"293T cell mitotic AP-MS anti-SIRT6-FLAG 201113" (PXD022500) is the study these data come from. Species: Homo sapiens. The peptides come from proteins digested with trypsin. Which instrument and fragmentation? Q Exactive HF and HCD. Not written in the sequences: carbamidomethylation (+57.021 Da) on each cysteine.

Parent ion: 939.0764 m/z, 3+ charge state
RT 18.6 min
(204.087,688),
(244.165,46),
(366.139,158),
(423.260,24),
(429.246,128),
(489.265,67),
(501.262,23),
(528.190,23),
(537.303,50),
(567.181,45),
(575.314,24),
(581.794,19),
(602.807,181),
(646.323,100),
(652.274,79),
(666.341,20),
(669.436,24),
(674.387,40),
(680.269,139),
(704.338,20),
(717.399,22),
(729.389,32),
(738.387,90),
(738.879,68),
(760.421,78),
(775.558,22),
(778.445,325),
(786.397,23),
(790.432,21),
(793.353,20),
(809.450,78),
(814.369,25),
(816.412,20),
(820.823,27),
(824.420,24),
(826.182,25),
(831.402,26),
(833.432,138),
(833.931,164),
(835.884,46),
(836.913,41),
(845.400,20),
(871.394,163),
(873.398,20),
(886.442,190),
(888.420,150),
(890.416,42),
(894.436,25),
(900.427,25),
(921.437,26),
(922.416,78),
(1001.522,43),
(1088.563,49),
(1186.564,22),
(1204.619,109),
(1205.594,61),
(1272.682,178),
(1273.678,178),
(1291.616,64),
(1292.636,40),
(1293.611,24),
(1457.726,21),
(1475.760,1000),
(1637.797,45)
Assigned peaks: 1475.760 [Y1+] | 204.087 [oxonium HexNAc] | 1273.678 [Y0+ M+1] | 1272.682 [Y0+] | 366.139 [oxonium HexHexNAc] | 738.387 [Y1++] | 489.265 [y5+] | 1088.563 [y11+] | 244.165 [y2+] | 1001.522 [y10+] | 528.190 [oxonium Hex2HexNAc] | 501.262 [y10++] | 790.432 [y8+]
Best match: ALSPN[Glycan:HexNAc2Hex7]STISSAPK with an M+2 precursor
Conf.: highly likely, 90%
Modifications: an N-glycan of composition HexNAc2Hex7 on N5 | Elemental formula: C112H189N17O65 | Calculated monoisotopic mass: 2812.2006 Da | Intensity explained: 44% | Protein: SUN domain-containing protein 2 (SUN2, Q9UH99) | Protein positions: 632-644 | Order taken from the database: A1-L2, P4-N5, S6-I8, S9-A11, P12-K13